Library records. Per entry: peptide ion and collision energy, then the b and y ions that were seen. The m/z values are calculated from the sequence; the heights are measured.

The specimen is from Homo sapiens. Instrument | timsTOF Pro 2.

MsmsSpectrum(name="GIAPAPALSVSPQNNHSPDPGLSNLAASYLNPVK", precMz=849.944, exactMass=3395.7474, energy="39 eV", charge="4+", msms=[
    (242.150,6,"b3"),
    (339.203,37,"b4"),
    (343.234,57,"y3"),
    (410.240,85,"b5"),
    (410.732,15,"y7 2+"),
    (457.277,66,"y4"),
    (507.293,47,"b6"),
    (570.361,57,"y5"),
    (578.330,54,"b7"),
    (595.332,37,"y11 2+"),
    (691.414,48,"b8"),
    (695.390,45,"y13 2+"),
    (733.424,46,"y6"),
    (772.428,70,"y15 2+"),
    (778.446,50,"b9"),
    (820.456,63,"y7"),
    (877.514,58,"b10"),
    (891.493,94,"y8"),
    (921.983,70,"y18 2+"),
    (927.461,46,"b19 2+"),
    (962.531,100,"y9"),
    (964.546,54,"b11"),
    (975.987,56,"b20 2+"),
    (1004.498,61,"b21 2+"),
    (1061.040,92,"b22 2+"),
    (1075.615,39,"y10"),
    (1104.556,60,"y21 2+"),
    (1161.577,39,"b24 2+"),
    (1189.658,50,"y11"),
    (1217.111,48,"y23 2+"),
    (1260.628,38,"y24 2+"),
    (1276.690,40,"y12"),
    (1332.672,66,"b28 2+"),
    (1410.220,32,"y27 2+"),
    (1417.743,6,"b15")
])

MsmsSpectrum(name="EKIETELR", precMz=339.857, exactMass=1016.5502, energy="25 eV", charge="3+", msms=[
    (288.203,37,"y2"),
    (371.229,40,"b3"),
    (417.246,41,"y3"),
    (500.271,35,"b4"),
    (518.293,100,"y4"),
    (601.319,22,"b5"),
    (647.336,32,"y5"),
    (760.420,33,"y6")
])

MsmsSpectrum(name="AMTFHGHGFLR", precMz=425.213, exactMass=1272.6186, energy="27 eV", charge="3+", msms=[
    (315.180,68,"y5 2+"),
    (343.690,77,"y6 2+"),
    (412.220,49,"y7 2+"),
    (485.754,100,"y8 2+"),
    (492.293,29,"y4"),
    (536.278,53,"y9 2+"),
    (601.798,55,"y10 2+"),
    (629.352,87,"y5"),
    (686.373,86,"y6"),
    (823.432,41,"y7"),
    (970.501,39,"y8"),
    (1071.548,5,"y9")
])

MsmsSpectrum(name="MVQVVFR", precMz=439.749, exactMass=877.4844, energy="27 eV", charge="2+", msms=[
    (231.116,39,"b2"),
    (322.187,22,"y2"),
    (359.175,30,"b3"),
    (421.256,39,"y3"),
    (520.324,85,"y4"),
    (557.312,24,"b5"),
    (648.383,100,"y5"),
    (747.451,49,"y6")
])

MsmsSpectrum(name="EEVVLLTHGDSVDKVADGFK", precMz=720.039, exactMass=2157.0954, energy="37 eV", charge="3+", msms=[
    (259.092,100,"b2"),
    (294.181,58,"y2"),
    (351.203,76,"y3"),
    (358.161,42,"b3"),
    (457.229,31,"b4"),
    (466.230,40,"y4"),
    (533.282,44,"y10 2+"),
    (537.267,51,"y5"),
    (570.313,30,"b5"),
    (590.796,61,"y11 2+"),
    (619.307,62,"y12 2+"),
    (636.335,65,"y6"),
    (687.836,46,"y13 2+"),
    (738.360,60,"y14 2+"),
    (764.430,42,"y7"),
    (794.902,53,"y15 2+"),
    (811.425,45,"b15 2+"),
    (846.944,12,"b16 2+"),
    (851.444,60,"y16 2+"),
    (879.457,32,"y8"),
    (900.978,80,"y17 2+"),
    (950.512,36,"y18 2+"),
    (1065.557,21,"y10"),
    (1237.606,26,"y12")
])

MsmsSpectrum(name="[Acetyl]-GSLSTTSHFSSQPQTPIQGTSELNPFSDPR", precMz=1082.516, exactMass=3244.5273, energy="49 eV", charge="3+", msms=[
    (960.442,100,"b9"),
    (1047.474,94,"b10"),
    (1056.521,11,"y19 2+"),
    (1100.037,73,"y20 2+"),
    (1143.553,67,"y21 2+"),
    (1262.601,11,"y11"),
    (1379.657,96,"y25 2+")
])